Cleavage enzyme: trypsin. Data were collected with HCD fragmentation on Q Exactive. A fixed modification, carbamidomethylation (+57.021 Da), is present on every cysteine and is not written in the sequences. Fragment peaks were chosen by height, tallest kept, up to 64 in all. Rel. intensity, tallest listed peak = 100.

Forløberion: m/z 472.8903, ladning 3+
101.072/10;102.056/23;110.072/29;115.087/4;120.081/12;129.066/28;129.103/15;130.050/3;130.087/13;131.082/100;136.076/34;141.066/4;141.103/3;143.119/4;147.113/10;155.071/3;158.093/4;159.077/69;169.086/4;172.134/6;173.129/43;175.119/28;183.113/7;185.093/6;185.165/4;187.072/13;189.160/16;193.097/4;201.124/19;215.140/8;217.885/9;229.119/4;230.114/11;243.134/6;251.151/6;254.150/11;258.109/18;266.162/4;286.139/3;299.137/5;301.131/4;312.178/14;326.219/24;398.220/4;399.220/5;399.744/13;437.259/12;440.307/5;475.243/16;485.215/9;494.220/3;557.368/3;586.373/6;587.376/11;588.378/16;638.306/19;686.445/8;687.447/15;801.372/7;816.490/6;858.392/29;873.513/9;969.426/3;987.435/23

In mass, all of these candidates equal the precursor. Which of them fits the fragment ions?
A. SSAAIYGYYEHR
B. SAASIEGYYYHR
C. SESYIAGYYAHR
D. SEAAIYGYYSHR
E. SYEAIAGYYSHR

Candidate B.

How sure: 0.99
What each peak is:
- y1, 175.12
- y2, 312.18
- y3, 475.24
- y4, 638.31
- y5, 801.37
- y6, 858.39
- y7, 987.44
- y7++, 494.22
- b2, 159.08
- b3, 230.11
- y1-NH3, 158.09
- y7-H2O, 969.43
- y7-H2O++, 485.22
- b2-H2O, 141.07
- b4-H2O, 299.14
- a2, 131.08
- int SI-CO, 173.13
- int SI-H2O, 183.11
- int EG, 187.07
- int SI, 201.12
- int IE-CO, 215.14
- int IE, 243.13
- int YH, 301.13
- Imm-E, 102.06
- Imm-H, 110.07
- Imm-Y, 136.08